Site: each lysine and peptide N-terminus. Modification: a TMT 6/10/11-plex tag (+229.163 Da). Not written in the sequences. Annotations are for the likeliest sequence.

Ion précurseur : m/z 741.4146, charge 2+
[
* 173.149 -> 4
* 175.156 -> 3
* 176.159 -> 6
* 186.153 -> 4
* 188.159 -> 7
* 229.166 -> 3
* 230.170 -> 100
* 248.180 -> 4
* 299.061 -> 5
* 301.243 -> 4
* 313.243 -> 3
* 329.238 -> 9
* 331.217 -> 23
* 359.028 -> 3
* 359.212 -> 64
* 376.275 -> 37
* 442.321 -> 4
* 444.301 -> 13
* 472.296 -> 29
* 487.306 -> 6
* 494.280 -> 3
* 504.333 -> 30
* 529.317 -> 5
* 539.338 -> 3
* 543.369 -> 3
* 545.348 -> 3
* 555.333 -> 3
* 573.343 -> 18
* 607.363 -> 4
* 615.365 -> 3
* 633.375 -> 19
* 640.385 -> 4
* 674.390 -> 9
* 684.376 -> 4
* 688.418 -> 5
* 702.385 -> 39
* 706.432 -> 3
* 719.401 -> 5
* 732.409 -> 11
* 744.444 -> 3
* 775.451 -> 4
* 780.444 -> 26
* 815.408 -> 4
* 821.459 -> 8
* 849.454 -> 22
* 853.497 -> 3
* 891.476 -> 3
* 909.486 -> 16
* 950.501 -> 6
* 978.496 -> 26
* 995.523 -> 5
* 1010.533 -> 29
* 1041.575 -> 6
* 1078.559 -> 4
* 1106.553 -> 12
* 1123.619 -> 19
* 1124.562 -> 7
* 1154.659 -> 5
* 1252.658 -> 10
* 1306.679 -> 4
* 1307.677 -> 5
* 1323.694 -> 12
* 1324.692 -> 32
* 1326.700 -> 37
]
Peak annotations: 376.28 = y1 +K; 504.33 = y2 +Q; 633.38 = y3 +E; 780.44 = y4 +F; 909.49 = y5 +E; 1010.53 = y6 +T; 1123.62 = y7 +I; 359.21 = b1 +E; 472.30 = b2 +I; 573.34 = b3 +T; 702.39 = b4 +E; 849.45 = b5 +F; 978.50 = b6 +E; 1106.55 = b7 +Q; 487.31 = y2-17; 615.37 = y3-18; 891.48 = y5-18; 555.33 = b3-18; 684.38 = b4-18; 331.22 = a1; 444.30 = a2; 545.35 = a3; 674.39 = a4; 821.46 = a5; 950.50 = a6; 1078.56 = a7; 732.41 = parent-18(2+); 230.17 = whole tag
Top candidate: EITEFEQK (confidence 99%)
Modifications: only the fixed ones | Elemental formula: C61[13C]8H110N12[15N]2O21 | Error: -2.2 ppm | Bonds covered: 7 of 7
Likely co-fragmented peptide: VITSGGVTYK, 2+, precursor 741.95. Ions: 442.32 = b2; 539.34 = y2; 543.37 = b3; 640.39 = y3; 744.44 = b6; 853.50 = y6; 1041.58 = y8; 1154.66 = y9

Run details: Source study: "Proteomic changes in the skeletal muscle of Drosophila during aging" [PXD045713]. Taxon: Drosophila melanogaster. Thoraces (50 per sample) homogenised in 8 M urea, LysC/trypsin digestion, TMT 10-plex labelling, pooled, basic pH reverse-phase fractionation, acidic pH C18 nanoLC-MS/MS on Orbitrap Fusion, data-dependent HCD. Recorded for this sample: run type: fraction series; strain: w1118; material: thorax (skeletal muscle), male; mixed conditions: age 1 week and 8 weeks; fraction: 5. Proteins were subjected to digestion with trypsin. Spectra from Orbitrap Fusion, fragmentation method HCD.